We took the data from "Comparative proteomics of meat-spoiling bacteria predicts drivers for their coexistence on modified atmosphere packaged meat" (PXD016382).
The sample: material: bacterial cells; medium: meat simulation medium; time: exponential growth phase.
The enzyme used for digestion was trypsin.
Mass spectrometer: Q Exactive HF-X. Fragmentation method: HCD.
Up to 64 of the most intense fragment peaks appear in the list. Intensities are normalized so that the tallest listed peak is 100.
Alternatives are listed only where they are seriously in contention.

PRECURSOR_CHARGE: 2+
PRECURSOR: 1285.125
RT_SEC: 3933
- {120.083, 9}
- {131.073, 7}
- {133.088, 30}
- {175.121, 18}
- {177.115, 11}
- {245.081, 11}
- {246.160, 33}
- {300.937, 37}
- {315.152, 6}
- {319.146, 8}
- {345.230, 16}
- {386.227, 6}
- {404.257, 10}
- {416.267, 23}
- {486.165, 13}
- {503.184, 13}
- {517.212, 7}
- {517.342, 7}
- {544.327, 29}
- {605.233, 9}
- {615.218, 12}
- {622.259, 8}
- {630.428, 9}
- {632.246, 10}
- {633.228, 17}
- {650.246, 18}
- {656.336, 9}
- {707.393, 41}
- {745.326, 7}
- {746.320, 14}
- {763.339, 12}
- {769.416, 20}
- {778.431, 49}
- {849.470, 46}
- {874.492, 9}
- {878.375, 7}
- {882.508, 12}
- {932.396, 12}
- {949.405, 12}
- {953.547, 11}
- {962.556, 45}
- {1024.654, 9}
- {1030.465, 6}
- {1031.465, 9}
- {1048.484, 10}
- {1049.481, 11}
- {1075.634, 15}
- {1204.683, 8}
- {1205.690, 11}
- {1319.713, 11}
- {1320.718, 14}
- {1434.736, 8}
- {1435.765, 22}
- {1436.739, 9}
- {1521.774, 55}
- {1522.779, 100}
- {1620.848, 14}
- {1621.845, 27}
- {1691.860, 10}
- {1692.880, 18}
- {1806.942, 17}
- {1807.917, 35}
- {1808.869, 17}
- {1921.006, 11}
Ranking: {"DESNGFIDAVSDDEILAAYQAVAR": "99%"}
Modifications: none
Chemical formula: C110H169N29O42
Calculated monoisotopic mass: 2568.1980 Da
Share of listed intensity explained: 59%
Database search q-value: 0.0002
Protein's organism: Brochothrix thermosphacta
Observed mass: 2568.235 Da
Identified fragments: 175.121: y_1, 246.160: y_2, 345.230: y_3, 416.267: y_4, 544.327: y_5, 707.393: y_6, 778.431: y_7, 849.470: y_8, 962.556: y_9, 1075.634: y_10, 1204.683: y_11, 1319.713: y_12, 1434.736: y_13, 1521.774: y_14, 1620.848: y_15, 245.081: b_2, 503.184: b_5, 650.246: b_6, 763.339: b_7, 949.405: b_9, 632.246: b_6-18, 633.228: b_6-17, 745.326: b_7-18, 1030.465: b_10-18, 622.259: a_6, 319.146: NGF internal, 120.083: imm(F), 1205.690: y_11 isotope, 1320.718: y_12 isotope, 1522.779: y_14 isotope